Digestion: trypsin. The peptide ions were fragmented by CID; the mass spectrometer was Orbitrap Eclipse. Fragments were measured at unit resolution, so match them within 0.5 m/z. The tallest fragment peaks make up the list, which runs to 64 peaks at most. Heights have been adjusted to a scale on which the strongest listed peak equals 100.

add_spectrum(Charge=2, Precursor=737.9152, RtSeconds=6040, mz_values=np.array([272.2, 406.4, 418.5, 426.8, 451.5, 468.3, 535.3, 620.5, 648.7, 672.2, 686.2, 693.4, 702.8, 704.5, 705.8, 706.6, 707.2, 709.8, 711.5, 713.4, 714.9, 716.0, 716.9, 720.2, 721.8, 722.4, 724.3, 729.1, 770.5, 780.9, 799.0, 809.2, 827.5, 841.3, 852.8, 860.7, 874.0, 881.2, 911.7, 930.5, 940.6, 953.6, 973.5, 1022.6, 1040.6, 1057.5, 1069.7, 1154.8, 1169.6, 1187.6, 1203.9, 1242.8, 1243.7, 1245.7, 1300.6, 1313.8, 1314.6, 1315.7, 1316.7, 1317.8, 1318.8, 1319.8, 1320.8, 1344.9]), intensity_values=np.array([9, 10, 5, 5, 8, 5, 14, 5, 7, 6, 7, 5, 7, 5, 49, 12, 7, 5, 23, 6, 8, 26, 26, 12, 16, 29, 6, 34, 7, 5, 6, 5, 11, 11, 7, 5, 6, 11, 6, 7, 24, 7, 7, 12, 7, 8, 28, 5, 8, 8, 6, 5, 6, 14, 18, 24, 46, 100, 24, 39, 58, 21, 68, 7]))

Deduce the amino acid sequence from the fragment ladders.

The precursor, m/z 737.9152 with charge state 2+, has neutral mass 1473.816 Da.

Reading the y ions from the C-terminus, with water plus a proton (19.018) as the start:
y 770.5: +751.5 = an unread stretch
y 827.5: +57.0 = G
y 940.6: +113.1 = L/I
y 1069.7: +129.1 = E
Interval from the last y ion to the full peptide (MH+): 405.1 = T with the terminal +304.21

b ions in order from the N-terminus, measured from a proton (1.007):
b1 406.4: +405.4 = T with the terminal +304.21
b2 535.3: +128.9 = E
b4 705.8: +170.5 = possibly A + V, or G + L/I (order not shown)
b6 953.6: +247.8 = possibly F + T, or M(+15.99) + T (order not shown)
b7 1040.6: +87.0 = S
b8 1187.6: +147.0 = F
b9 1300.6: +113.0 = L/I
Remainder from the last b ion to MH+ minus water: 156.2 = R

Sequence with mass gaps: (tmtpro)-TELG<247.8>SFLR. Mass does not tell L from I, so L stands for either.

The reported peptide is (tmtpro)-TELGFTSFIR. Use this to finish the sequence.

FT accounts for the 247.8 gap (calc. 248.116).
Total: 1473.815 Da calculated, 1473.816 Da from the precursor.

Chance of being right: 99%
Fragment ions:
705.8 b4+
729.1 p-H2O++
1069.7 y9+
940.6 y8+
1300.6 b9+
535.3 b2+
1022.6 b7-H2O+
706.6 b4+ isotope
827.5 y7+
406.4 b1+
1187.6 b8+
1169.6 b8-H2O+
953.6 b6+
1040.6 b7+
770.5 y6+
620.5 a3+